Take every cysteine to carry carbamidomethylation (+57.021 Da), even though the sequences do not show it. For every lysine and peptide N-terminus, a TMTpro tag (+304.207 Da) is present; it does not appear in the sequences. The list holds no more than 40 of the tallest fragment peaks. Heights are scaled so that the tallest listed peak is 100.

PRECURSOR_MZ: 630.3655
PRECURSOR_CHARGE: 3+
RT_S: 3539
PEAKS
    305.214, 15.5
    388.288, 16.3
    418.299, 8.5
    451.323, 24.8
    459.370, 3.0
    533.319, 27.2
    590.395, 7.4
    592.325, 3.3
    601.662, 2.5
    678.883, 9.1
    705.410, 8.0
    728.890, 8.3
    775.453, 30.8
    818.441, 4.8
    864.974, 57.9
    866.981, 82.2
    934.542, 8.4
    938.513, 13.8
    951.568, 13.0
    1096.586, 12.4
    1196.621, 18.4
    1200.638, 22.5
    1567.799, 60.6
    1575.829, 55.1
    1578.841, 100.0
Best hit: LDELYGTWRK
Estimated confidence: very high
Not ruled out: nothing close
Modifications: only the fixed ones; Elemental formula: C75[13C]14H139N17[15N]4O23; Explained intensity: 23%; Bond coverage: 6 of 9; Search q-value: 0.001; Protein match: Large ribosomal subunit protein uL4 (RPL4, P36578); Protein positions: 260-269; Order taken from the database: E3-L4, G6-T7, W8-R9
Peaks accounted for:
mz,ion
451.323,y1
951.568,y5
678.883,y8^2
418.299,b1
775.453,b4
938.513,b5
1096.586,b7
590.395,y2-NH3
934.542,y5-NH3
305.214,tag ion

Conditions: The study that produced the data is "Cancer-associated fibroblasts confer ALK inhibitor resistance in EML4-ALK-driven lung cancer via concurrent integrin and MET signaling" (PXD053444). The sample was sourced from Homo sapiens. Experimental condition: run type: fraction series; extract: whole proteome (no phospho-enrichment); tmt channels: vehicle (DMSO) or ALK inhibitor (AL1), monoculture or coculture with fibroblasts, 4 replicates each; fraction: 23. Protease for the digest: trypsin. Measurements were performed with Q Exactive as the instrument.